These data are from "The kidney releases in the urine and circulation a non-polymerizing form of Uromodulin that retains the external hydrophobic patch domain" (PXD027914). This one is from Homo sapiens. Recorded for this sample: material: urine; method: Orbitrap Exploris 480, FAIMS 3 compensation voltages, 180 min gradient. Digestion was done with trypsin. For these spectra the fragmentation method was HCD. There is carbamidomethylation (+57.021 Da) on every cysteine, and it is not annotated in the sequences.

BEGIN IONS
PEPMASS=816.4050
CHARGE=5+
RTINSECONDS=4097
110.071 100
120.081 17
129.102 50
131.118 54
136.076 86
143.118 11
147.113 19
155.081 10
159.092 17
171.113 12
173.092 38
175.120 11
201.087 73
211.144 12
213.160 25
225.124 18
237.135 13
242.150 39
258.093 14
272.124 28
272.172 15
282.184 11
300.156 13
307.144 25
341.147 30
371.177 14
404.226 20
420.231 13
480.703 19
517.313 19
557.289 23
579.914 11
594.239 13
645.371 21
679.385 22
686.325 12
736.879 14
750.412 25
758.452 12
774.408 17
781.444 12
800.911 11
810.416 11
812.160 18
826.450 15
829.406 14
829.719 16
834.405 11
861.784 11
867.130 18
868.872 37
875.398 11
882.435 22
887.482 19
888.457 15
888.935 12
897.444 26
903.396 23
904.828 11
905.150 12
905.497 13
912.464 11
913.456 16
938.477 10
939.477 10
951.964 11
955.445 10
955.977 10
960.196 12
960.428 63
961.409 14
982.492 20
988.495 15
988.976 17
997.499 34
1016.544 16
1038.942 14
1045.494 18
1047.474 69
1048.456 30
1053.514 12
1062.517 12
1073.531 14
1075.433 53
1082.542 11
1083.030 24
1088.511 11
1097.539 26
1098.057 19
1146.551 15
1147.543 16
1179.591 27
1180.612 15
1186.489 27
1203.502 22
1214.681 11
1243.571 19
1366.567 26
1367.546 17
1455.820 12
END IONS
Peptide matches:
1. LQGSM[Oxidation]LKPSSLVVVHPLAKPGADPCLYQN[Deamidated]GGCEHICK (prob. 85%)
Mods: oxidation on M5 and deamidation on N29
Elemental formula: C176H285N49O54S4
Calculated monoisotopic mass: 4076.9944 Da
Precursor error: -1.4 ppm
Share of listed intensity explained: 35%
Cleavages seen: 17 of 36
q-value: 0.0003
Observed mass: 4076.989 Da
Residues the ladder does not order: L1-Q2, G3-K7, P8-V14, P16-K19, P20-D23, P24-C25, G31-C32
Fragment ions: {"Imm-H": 110.071, "y(1)-H2O": 129.102, "Imm-Y": 136.076, "y(1)": 147.113, "b(2)-NH3": 225.124, "b(2)": 242.150, "internal-PSS": 272.124, "internal-PLA": 282.184, "y(2)": 307.144, "internal-PGAD": 341.147, "internal-PCL": 371.177, "y(3)": 420.231, "y(8)++": 480.703, "y(4)": 557.289, "y(5)": 686.325, "b(7)": 774.408, "b(23)+++": 781.444, "b(25)+++": 867.130, "y(14)++": 868.872, "y(7)": 903.396, "b(26)+++": 904.828, "y(18)++": 1038.942, "y(9)": 1075.433, "y(10)": 1203.502, "y(22)++": 1243.571, "y(11)": 1366.567, "b(14)": 1455.820}